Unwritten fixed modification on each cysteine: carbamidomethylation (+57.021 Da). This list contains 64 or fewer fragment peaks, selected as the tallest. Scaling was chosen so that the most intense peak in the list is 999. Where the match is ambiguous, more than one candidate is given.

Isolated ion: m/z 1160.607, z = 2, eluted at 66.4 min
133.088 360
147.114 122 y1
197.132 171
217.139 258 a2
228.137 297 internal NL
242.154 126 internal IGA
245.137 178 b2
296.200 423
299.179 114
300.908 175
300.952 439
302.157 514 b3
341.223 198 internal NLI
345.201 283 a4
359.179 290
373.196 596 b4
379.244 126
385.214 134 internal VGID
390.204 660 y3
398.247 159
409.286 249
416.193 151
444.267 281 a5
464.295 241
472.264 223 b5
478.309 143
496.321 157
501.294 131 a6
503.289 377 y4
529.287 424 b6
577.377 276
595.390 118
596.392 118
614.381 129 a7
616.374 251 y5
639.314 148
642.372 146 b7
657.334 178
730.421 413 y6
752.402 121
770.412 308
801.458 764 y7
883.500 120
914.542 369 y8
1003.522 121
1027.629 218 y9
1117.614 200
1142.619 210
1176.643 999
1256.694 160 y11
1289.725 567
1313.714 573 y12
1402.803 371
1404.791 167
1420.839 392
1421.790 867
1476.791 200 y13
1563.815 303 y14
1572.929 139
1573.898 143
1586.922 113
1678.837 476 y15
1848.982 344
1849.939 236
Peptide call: MIGAVGIDSYGNDIIANLINEK
Confidence: 90%
Mods: none
Molecular formula: C101H166N26O34S
Monoisotopic mass: 2319.1780 Da
Bonds covered: 18 of 21
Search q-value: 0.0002
Protein: Ribokinase (rbsK, A0A7Z8CX20)
Organism: Carnobacterium divergens
Order not shown by the fragments: M1-I2, N12-D13, N20-E21

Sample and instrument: Digestion: trypsin. Run on Q Exactive HF-X, fragmented with HCD.